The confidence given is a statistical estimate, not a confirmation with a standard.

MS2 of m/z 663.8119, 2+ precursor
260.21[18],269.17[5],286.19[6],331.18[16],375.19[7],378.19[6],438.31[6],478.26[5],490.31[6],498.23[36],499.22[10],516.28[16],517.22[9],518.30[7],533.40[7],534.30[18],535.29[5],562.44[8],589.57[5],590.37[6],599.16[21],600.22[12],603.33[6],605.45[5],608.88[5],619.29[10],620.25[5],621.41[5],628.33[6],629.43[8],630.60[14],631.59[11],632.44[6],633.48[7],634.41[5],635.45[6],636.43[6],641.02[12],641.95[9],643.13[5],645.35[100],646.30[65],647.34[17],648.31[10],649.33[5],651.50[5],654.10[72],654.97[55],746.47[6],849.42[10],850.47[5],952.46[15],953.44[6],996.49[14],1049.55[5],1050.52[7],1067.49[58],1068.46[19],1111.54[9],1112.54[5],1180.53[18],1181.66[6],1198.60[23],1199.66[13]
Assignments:
260.21  y2
375.19  y3
490.31  y4
648.31  y6
849.42  y8
996.49  y9
1111.54  y10
1198.60  y11
331.18  b3
478.26  b4
952.46  b9
1067.49  b10
534.30  b10 2+
1180.53  b11
1049.55  b10-H2O
1050.52  b10-NH3
649.33  y6 13C
850.47  y8 13C
953.44  b9 13C
1068.46  b10 13C
1112.54  y10 13C
1181.66  b11 13C
1199.66  y11 13C
Candidate: KSN[+0.9840]FSNSADDIK
Confidence in the match: 98%
Alternatives: nothing close
Theoretical neutral mass: 1325.6099 Da
Cleavages seen: 9 of 11
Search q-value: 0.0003
Taxon: Homo sapiens

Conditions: The sample material stems from Homo sapiens. Sample details: strain: HEK293T; material: cells; treatment: bait: MALAT1-targeting guide RNA; method: CARPID proximity labelling, LC-MS/MS. Proteins were cut into peptides with trypsin. MS2 resolution: low (0.5 m/z tolerance).